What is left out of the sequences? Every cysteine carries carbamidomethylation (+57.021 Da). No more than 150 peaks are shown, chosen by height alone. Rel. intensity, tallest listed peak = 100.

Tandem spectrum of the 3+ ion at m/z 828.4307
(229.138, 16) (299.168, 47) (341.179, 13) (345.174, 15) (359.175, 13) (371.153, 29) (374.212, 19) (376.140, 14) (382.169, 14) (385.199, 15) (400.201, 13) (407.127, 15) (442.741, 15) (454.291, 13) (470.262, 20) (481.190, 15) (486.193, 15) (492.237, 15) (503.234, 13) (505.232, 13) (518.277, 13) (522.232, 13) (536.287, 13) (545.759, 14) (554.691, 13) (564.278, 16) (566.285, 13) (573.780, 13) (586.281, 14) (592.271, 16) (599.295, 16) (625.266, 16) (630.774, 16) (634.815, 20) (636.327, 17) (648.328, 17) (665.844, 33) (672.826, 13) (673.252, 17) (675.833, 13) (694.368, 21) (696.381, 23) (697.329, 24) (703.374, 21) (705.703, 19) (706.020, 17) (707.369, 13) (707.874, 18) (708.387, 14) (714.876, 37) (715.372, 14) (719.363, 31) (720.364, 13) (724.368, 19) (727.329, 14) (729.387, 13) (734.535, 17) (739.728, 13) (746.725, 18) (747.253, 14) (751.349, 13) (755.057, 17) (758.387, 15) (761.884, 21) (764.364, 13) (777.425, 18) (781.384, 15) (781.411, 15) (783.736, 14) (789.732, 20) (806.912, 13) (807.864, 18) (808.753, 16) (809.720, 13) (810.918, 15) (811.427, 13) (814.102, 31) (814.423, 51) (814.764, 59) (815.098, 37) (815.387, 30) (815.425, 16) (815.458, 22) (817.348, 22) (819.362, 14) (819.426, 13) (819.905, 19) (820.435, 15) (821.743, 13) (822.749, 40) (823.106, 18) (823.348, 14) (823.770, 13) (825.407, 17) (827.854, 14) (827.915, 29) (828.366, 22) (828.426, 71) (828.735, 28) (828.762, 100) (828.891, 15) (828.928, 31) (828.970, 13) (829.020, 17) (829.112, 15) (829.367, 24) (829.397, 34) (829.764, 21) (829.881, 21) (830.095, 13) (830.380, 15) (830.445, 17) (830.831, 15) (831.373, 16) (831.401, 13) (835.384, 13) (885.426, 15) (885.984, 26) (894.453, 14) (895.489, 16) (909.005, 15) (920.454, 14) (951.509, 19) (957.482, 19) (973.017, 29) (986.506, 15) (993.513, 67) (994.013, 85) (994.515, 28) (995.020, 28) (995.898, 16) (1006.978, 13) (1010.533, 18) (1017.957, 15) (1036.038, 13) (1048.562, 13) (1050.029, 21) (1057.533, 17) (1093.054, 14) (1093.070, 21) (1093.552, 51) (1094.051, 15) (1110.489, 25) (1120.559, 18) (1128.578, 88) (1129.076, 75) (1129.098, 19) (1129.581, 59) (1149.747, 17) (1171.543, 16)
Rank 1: VQAAQSEAK[Carbamyl]VVSQYHELVVQAR, probability 35%; or other, probability 65%
Observed mass: 2482.270 Da
Assigned peaks:
mz,ion
828.762,p³⁺ iso1
1128.578,y20²⁺
994.013,y17²⁺ iso1
1129.076,y20²⁺ iso1
828.426,p³⁺
993.513,y17²⁺
1129.581,y20²⁺ iso2
299.168,b3
822.749,p-NH3³⁺
714.876,y12²⁺
994.515,y17²⁺ iso2
995.020,y17²⁺ iso3
1093.070,y19²⁺
374.212,y3
1057.533,y18²⁺
715.372,y12²⁺ iso1

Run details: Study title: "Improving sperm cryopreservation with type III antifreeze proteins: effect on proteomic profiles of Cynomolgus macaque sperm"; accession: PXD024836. Sample conditions: organism: Macaca fascicularis; material: sperm. Digestion: trypsin. The instrument was timsTOF Pro.